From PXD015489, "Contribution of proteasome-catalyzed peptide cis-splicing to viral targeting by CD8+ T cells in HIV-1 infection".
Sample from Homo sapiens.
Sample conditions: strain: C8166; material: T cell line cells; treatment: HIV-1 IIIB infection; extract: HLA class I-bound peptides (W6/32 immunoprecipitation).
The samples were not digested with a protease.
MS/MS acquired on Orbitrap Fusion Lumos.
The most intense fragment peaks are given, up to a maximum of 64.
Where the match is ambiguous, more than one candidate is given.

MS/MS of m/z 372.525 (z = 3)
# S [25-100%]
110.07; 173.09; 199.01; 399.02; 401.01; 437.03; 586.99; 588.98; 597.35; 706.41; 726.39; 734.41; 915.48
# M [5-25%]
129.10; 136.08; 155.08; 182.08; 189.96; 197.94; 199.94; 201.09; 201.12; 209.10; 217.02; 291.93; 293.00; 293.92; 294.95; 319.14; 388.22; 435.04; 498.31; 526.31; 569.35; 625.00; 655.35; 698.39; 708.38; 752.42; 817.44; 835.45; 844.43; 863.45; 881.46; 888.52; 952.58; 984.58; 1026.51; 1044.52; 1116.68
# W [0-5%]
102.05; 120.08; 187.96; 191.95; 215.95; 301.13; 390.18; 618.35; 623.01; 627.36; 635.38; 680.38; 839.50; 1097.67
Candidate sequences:
1) AEANRALAHY, high, 99%
PTMs: none | Molecular formula: C48H74N16O15 | Explained intensity: 27% | Bond coverage: 6 of 9 | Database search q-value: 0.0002 | Source protein: Small ribosomal subunit protein uS7m (MRPS7, Q9Y2R9)
Fragment annotation: 102.05: imm E, 110.07: imm H, 136.08: imm Y, 173.09: a2+, 182.08: y1+, 201.09: b2+, 301.13: y2-H2O+, 319.14: y2+, 390.18: y3+, 698.39: a7+, 708.38: b7-H2O+, 726.39: b7+, 844.43: y7+, 915.48: y8+, 1026.51: y9-H2O+, 1044.52: y9+